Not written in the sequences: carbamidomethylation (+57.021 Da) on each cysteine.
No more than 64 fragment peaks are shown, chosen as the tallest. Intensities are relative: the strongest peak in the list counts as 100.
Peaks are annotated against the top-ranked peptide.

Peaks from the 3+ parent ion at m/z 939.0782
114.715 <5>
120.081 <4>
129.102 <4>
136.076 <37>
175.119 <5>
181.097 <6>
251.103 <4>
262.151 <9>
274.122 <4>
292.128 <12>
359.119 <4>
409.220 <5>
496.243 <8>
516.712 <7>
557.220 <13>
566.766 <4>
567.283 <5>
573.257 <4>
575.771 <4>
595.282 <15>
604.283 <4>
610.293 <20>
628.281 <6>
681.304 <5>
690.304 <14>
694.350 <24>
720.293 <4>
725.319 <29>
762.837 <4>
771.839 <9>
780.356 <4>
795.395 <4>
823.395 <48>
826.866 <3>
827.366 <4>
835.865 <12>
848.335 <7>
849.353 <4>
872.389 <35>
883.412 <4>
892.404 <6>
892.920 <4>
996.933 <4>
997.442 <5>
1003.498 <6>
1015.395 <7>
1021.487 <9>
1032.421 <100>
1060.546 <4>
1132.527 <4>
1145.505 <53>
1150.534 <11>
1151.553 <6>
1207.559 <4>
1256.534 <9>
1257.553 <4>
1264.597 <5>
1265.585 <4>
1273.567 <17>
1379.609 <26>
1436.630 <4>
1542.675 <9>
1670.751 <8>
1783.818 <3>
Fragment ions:
175.119: y1 +R
262.151: y2 +S
409.220: y3 +F
496.243: y4 +S
610.293: y5 +N
725.319: y6 +D
872.389: y7 +F
1032.421: y8 +C
516.712: y8²⁺
1145.505: y9 +I
573.257: y9²⁺
1273.567: y10 +Q
1436.630: y11 +Y
996.933: y17²⁺
595.282: b6
694.350: b7 +V
823.395: b8 +E
1021.487: b10 +PT
1150.534: b11 +E
575.771: b11²⁺
1207.559: b12 +G
604.283: b12²⁺
1264.597: b13 +G
1379.609: b14 +D
690.304: b14²⁺
1542.675: b15 +Y
771.839: b15²⁺
1670.751: b16 +Q
835.865: b16²⁺
1783.818: b17 +I
892.404: b17²⁺
1015.395: y8-NH3
1256.534: y10-NH3
628.281: y10-H2O²⁺
1003.498: b10-H2O
1132.527: b11-H2O
566.766: b11-H2O²⁺
681.304: b14-H2O²⁺
762.837: b15-H2O²⁺
826.866: b16-H2O²⁺
827.366: b16-NH3²⁺
883.412: b17-H2O²⁺
795.395: a8
274.122: int(IC)
292.128: int(YQ)
359.119: int(EGGD)
557.220: int(PTEGGD)
120.081: Imm-F
136.076: Imm-Y
997.442: y17²⁺ 13C
Peptide candidates:
1) SDGVHVVEPTEGGDYQICFDNSFSR, confident
Modifications: only the fixed ones
Elemental formula: C120H175N33O44S
Monoisotopic mass: 2814.2191 Da
Mass error: -2.3 ppm
Cleavages seen: 18 of 24
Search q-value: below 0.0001

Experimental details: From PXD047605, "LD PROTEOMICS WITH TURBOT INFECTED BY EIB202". The material is from Scophthalmus maximus. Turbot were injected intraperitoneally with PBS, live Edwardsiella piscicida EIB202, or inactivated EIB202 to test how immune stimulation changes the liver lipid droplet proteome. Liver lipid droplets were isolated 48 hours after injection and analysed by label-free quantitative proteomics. The sample: material: liver lipid droplets; time: 48 hours post-injection; treatment: PBS injection (control). Proteolysis was carried out with trypsin. Instrument: Q Exactive HF; fragmentation: HCD.